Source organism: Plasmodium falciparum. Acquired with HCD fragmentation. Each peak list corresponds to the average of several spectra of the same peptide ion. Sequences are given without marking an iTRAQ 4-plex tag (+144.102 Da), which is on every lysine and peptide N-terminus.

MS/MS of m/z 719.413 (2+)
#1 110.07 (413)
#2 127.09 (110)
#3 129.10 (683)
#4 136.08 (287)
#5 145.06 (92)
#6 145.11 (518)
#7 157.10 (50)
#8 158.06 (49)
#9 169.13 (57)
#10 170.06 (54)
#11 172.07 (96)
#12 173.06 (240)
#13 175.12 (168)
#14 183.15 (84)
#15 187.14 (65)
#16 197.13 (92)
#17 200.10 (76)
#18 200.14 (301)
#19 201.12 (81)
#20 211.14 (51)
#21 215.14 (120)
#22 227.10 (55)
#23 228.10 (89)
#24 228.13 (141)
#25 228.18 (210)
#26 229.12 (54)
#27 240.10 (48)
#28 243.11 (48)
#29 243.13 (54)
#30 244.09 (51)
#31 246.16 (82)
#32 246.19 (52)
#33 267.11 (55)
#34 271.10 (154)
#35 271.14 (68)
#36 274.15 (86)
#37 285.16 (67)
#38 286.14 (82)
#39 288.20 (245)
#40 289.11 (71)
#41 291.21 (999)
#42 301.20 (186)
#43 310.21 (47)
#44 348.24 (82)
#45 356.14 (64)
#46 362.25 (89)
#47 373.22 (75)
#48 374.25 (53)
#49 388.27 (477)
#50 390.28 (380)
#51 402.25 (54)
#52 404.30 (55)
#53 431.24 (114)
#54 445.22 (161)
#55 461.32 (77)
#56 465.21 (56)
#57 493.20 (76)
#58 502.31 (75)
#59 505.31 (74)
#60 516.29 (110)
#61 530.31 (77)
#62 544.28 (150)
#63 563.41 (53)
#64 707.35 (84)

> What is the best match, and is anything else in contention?
ENGVYLIDVK, 0.99

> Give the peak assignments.
ion	m/z
imm(Y)	136.08
intact tag	145.11
a1	246.16
int(NGV)	271.14
b1	274.15
y1	291.21
y2	390.28
b3	445.22
y3	505.31
a4	516.29
b4	544.28
b5	707.35

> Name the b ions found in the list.
b1, b3, b4 and b5.

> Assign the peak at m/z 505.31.
Peak m/z 505.31 -> y3: the last 3 residues (DVK), charge 1+.

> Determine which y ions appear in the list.
y1, y2 and y3.